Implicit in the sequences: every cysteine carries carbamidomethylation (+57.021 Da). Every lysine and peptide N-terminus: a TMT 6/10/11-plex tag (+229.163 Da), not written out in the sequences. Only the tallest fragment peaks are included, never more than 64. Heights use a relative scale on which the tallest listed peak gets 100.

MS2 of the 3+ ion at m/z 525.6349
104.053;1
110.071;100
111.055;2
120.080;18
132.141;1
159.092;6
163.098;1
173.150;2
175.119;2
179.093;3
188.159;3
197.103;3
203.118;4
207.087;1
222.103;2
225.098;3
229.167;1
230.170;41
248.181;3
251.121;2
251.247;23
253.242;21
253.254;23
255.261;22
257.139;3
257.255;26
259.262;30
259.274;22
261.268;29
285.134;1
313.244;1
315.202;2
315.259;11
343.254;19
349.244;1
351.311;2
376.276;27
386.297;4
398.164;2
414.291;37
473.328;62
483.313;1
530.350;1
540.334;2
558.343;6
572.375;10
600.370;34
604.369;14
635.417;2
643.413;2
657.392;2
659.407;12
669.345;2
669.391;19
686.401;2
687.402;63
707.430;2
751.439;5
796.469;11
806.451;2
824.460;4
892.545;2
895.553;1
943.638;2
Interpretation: IAWSHFMPK
Confidence: 0.99
Elemental formula: C70[13C]8H117N15[15N]2O15S
Precursor mass error: -1.0 ppm
Intensity explained: 67%
Bonds covered: 8 of 8
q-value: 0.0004
Measured neutral mass: 1573.883 Da
Explained peaks: 104.053 -> imm M, 110.071 -> imm H, 120.080 -> imm F, 159.092 -> imm W, 197.103 -> int. SH-28, 207.087 -> int. SH-18, 225.098 -> int. SH, 230.170 -> whole tag, 257.139 -> int. HF-28, 285.134 -> int. HF, 315.259 -> a1, 343.254 -> b1, 376.276 -> y1, 386.297 -> a2, 414.291 -> b2, 473.328 -> y2, 572.375 -> a3, 600.370 -> b3, 604.369 -> y3, 659.407 -> a4, 669.391 -> b4-18, 687.402 -> b4, 751.439 -> y4, 796.469 -> a5, 806.451 -> b5-18, 824.460 -> b5

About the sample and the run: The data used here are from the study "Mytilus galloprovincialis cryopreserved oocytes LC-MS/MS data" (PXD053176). The biological source of the sample is Mytilus galloprovincialis. The proteins underwent trypsin digestion. Acquired on LTQ Orbitrap Elite.